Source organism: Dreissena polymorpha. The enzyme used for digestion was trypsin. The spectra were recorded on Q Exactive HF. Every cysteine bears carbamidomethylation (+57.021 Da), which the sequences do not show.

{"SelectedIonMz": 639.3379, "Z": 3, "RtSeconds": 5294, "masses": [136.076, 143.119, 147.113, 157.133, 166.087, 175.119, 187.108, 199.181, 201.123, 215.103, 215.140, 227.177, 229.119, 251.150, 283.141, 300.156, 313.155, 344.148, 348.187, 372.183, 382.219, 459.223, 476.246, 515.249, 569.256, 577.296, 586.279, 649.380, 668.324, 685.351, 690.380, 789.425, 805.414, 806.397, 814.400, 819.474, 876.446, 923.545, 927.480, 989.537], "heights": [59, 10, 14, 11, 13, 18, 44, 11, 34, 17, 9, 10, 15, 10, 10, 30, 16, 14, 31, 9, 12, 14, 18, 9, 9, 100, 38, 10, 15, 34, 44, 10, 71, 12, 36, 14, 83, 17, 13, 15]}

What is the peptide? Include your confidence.
DVEK[+43.0058]AVEILADITQNSK, probability 90%

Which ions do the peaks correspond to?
[(577.296, "y5"), (876.446, "y8"), (805.414, "y7"), (187.108, "a2"), (690.380, "y6"), (586.279, "b5"), (814.400, "b7"), (685.351, "b6"), (201.123, "int. VE-CO"), (348.187, "y3"), (300.156, "int. AVE"), (476.246, "y4"), (215.103, "b2"), (229.119, "int. VE"), (989.537, "y9"), (668.324, "b6-NH3"), (344.148, "b3"), (459.223, "y4-NH3"), (147.113, "y1"), (166.087, "y3-NH3^2"), (927.480, "b8"), (199.181, "int. IL-CO"), (227.177, "int. IL"), (215.140, "int. IT"), (569.256, "b5-NH3"), (515.249, "b4")]